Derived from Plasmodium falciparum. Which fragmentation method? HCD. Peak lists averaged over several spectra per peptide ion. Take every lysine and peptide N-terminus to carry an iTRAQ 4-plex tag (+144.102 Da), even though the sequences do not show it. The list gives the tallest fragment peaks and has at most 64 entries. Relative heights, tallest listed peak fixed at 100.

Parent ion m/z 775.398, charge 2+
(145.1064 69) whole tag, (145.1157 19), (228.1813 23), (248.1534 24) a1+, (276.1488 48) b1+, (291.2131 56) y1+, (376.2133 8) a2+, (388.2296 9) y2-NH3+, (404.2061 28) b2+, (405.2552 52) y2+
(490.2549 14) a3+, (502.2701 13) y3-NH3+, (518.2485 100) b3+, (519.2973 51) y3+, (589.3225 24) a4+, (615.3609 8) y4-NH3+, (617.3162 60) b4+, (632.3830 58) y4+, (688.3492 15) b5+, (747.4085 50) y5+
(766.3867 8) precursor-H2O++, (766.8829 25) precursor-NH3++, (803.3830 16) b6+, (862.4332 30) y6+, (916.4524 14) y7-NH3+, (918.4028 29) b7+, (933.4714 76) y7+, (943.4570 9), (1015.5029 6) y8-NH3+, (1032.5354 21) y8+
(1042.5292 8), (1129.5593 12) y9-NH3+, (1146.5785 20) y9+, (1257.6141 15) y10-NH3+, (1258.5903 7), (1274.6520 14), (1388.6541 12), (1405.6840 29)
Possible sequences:
* MQNVADDLNNK (prob. 99%)
Theoretical neutral mass: 1548.7810 Da; Matched intensity: 89%; Bonds covered: 10 of 10; Order not fixed by the main ion series: none